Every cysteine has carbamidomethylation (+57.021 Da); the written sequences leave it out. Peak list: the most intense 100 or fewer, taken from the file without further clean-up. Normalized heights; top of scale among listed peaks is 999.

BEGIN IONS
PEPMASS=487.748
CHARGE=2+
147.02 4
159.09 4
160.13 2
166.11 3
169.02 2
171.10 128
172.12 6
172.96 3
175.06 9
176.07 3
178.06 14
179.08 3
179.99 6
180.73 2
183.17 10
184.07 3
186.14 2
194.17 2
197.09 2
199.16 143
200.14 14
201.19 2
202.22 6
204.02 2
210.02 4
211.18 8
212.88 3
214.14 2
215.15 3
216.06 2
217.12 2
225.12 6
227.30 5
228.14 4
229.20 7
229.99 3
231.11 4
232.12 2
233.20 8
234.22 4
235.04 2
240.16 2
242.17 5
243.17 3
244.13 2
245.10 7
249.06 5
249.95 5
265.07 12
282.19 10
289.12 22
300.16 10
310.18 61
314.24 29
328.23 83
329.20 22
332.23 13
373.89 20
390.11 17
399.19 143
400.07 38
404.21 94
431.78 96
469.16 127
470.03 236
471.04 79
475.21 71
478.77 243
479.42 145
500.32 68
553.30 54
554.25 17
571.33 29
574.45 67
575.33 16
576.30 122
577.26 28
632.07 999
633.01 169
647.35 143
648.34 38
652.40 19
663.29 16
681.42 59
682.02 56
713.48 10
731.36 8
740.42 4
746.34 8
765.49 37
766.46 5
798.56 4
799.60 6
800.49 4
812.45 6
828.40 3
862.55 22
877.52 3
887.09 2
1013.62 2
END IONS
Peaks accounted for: y2 = 289.12; b3-H2O = 310.18; b3 = 328.23; b4 = 399.19; b4 M+1 = 400.07; y3 = 404.21; y4 = 475.21; precursor-H2O++ = 478.77; b5 = 500.32; b6-H2O = 553.30; b6-H2O M+1 = 554.25; b6 = 571.33; y5 = 576.30; y5 M+1 = 577.26; y6 = 647.35; y6 M+1 = 648.34
Likeliest peptide: [Formyl]-LSVATADNR
Confidence: moderate, 70%
Competing matches: LS[Formyl]VATADNR [very weak, 20%]
From protein: Elongation factor 3A (YEF3, P16521)
Neutral mass: 973.481 Da

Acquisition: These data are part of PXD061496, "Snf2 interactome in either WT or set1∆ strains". The material is from Saccharomyces cerevisiae. Sample details: material: Snf2-GFP affinity purification; extract: GFP nanobody pull-down, in-gel trypsin digest. The proteins had been digested by trypsin. Data were collected on Orbitrap Fusion. Fragment m/z values are accurate only to about 0.5.